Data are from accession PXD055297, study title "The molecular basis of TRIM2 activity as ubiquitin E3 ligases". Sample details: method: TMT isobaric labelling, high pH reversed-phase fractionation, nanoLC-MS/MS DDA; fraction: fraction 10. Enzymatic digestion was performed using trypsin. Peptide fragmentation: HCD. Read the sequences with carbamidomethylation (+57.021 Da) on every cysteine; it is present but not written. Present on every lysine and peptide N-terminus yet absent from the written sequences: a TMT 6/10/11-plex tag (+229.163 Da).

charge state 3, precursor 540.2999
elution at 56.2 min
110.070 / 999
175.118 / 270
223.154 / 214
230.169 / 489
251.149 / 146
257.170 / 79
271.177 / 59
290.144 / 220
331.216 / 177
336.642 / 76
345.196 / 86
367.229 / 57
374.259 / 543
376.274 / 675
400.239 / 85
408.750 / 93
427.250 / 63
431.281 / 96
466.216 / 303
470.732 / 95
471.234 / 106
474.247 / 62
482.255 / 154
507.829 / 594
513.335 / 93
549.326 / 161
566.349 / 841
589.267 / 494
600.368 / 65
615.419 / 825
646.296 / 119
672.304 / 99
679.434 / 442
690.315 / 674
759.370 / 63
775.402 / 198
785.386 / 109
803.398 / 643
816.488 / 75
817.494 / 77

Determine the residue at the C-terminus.
K = lysine.

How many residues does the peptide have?
The peptide is 9 residues long.

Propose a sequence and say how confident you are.
DEDTIHIW[Trp->Kynurenin]K
Est. probability: 90%

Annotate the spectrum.
y_1: 376.274
y_2: 566.349
y_3: 679.434
y_4: 816.488
y_4++: 408.750
b_1: 345.196
b_3: 589.267
b_4: 690.315
b_5: 803.398
b_6++: 470.732
y_2-NH3: 549.326
y_4-NH3++: 400.239
b_4-H2O: 672.304
b_5-H2O: 785.386
a_5: 775.402
IH-CO internal: 223.154
IH internal: 251.149
imm. H: 110.070
tag ion: 230.169
b_6++ iso1: 471.234
y_4 iso1: 817.494